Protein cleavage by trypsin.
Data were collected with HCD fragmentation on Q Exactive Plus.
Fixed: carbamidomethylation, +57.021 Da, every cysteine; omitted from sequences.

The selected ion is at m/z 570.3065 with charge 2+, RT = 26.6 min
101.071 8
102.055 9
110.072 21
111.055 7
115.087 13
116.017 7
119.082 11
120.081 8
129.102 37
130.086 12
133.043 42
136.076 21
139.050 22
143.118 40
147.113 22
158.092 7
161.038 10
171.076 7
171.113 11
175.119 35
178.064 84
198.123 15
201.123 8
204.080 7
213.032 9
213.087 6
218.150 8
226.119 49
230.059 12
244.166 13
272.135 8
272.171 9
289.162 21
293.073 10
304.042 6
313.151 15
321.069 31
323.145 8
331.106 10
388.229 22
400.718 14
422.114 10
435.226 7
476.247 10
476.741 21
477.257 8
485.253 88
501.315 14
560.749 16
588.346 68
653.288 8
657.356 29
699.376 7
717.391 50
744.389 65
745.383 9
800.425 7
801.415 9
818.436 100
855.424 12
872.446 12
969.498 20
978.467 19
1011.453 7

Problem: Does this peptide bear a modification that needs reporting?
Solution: None.

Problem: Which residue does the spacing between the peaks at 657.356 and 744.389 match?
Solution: The spacing of 87.033 matches serine (S), whose residue mass is 87.032.

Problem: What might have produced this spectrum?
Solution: AVPQSPENVAK [high]

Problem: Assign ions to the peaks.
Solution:
Q immonium: 101.071
E immonium: 102.055
y(1)-H2O: 129.102
y(1)-NH3: 130.086
a(2): 143.118
y(1): 147.113
b(2): 171.113
y(2)-NH3: 201.123
y(2): 218.150
PQS internal: 313.151
y(9)-H2O++: 476.247
y(9)-NH3++: 476.741
y(9)++: 485.253
PQSPEN internal: 653.288
y(6): 657.356
y(7): 744.389
y(8)-NH3: 855.424
y(8): 872.446
y(9): 969.498
Probably mixed in: CCTESLVNR, 2+, precursor 569.75. Ions: y(1) 175.119, y(2) 289.162, b(2) 321.069, y(3) 388.229, b(3) 422.114, y(4) 501.315, y(5) 588.346, y(6) 717.391, y(7) 818.436, y(8) 978.467